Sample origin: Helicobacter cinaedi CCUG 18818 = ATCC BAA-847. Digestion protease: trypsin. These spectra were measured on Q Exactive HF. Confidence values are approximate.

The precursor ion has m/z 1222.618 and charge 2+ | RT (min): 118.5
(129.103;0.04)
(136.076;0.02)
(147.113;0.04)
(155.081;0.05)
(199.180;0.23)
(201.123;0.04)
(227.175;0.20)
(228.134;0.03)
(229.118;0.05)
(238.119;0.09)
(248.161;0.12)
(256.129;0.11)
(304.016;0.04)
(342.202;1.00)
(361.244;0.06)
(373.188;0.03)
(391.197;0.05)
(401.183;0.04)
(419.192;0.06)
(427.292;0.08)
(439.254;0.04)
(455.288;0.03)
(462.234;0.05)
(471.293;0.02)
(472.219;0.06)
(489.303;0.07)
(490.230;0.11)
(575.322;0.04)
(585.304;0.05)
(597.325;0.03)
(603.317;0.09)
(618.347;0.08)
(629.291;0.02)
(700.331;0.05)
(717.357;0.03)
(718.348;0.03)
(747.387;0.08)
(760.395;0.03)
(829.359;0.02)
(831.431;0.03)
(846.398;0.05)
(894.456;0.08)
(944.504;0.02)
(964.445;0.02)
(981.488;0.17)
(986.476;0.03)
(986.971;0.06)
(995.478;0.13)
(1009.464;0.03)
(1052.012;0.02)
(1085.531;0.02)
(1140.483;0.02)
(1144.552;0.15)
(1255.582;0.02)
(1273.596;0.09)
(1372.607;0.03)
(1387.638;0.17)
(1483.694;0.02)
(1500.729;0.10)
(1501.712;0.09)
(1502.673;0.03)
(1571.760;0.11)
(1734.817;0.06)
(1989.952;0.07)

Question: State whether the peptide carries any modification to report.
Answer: The answer is no.

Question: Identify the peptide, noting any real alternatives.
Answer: IIDLPGTYALNEYSFEEQITK
Certainty: confident
Runners-up: -

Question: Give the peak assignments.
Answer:
y(1)-H2O 129.103
Imm-Y 136.076
y(1) 147.113
internal PG 155.081
a(2) 199.180
internal ID-CO 201.123
b(2) 227.175
internal LN 228.134
internal ID 229.118
internal PGT-H2O 238.119
y(2) 248.161
internal PGT 256.129
b(3) 342.202
y(3) 361.244
internal PGTY 419.192
a(4) 427.292
internal IDLP 439.254
b(4) 455.288
internal YALN 462.234
y(4)-H2O 471.293
y(4) 489.303
internal PGTYA 490.230
internal PGTYAL 603.317
y(5) 618.347
y(6) 747.387
y(7) 894.456
b(9) 944.504
y(8) 981.488
y(17)-H2O^2 986.476
y(17)-NH3^2 986.971
y(17)^2 995.478
y(18)^2 1052.012
y(9) 1144.552
y(10)-H2O 1255.582
y(10) 1273.596
y(11) 1387.638
y(12)-NH3 1483.694
y(12) 1500.729
y(13) 1571.760
y(14) 1734.817
y(17) 1989.952

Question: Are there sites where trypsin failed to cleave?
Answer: The peptide contains none.

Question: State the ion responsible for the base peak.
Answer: m/z 342.202 is b(3): the first 3 residues (IID), charge 1+.